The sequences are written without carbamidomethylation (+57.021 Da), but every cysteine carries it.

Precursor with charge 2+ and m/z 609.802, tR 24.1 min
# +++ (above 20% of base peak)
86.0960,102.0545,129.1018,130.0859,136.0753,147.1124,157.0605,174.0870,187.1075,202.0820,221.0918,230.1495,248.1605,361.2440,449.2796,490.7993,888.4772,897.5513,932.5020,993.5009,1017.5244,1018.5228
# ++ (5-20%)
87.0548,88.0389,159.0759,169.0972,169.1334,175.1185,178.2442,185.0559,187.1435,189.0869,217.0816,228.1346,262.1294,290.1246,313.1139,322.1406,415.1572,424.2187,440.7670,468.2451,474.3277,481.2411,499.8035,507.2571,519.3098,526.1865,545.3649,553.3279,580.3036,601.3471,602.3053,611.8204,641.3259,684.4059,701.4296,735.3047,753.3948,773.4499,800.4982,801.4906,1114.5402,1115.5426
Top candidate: NSEDNNAILTK (99%)
Modified residues: none
Matched intensity: 46%
Backbone bonds with an ion: 8 of 10
Cleavage: one end was not made by the enzyme
Fragment assignments: 86.0960: L/I immonium; 87.0548: a1; 88.0389: D immonium; 102.0545: E immonium; 129.1018: y1-H2O; 130.0859: y1-NH3; 147.1124: y1; 174.0870: a2; 185.0559: b2-NH3; 202.0820: b2; 230.1495: y2-H2O; 248.1605: y2; 313.1139: b3-H2O; 361.2440: y3; 415.1572: internal DNNA; 474.3277: y4; 545.3649: y5; 773.4499: y7; 888.4772: y8; 1017.5244: y9; 1018.5228: y9 isotope

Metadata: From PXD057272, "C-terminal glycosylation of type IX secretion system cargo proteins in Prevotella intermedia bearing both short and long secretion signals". The biological source of the sample is Prevotella intermedia ATCC 25611 = DSM 20706. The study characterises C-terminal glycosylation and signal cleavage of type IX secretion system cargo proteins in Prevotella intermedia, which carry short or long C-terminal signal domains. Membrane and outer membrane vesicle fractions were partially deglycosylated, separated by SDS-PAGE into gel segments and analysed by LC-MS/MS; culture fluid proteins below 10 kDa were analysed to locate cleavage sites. Experimental condition: strain: ATCC 25611; medium: brain-heart infusion and tryptic soy broth with hemin, vitamin K and cysteine; time: 24 h growth. Proteins were subjected to digestion with trypsin. Data were collected on Orbitrap Fusion Lumos.